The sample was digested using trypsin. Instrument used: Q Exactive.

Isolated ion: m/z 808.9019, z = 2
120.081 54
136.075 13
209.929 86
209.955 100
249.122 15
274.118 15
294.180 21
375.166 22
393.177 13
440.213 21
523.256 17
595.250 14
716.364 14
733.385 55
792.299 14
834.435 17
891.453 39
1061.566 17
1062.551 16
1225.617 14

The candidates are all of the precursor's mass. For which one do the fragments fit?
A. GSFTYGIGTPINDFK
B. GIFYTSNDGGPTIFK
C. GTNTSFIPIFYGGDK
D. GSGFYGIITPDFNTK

The answer is A, GSFTYGIGTPINDFK.

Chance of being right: 99%
Labelled peaks: [(120.081, "Imm-F"), (136.075, "Imm-Y"), (249.122, "int FT"), (274.118, "b3-H2O+"), (294.180, "y2+"), (375.166, "b4-H2O+"), (393.177, "b4+"), (440.213, "int PIND"), (523.256, "y4+"), (595.250, "b6-H2O+"), (716.364, "y6-NH3+"), (733.385, "y6+"), (834.435, "y7+"), (891.453, "y8+"), (1061.566, "y10+")]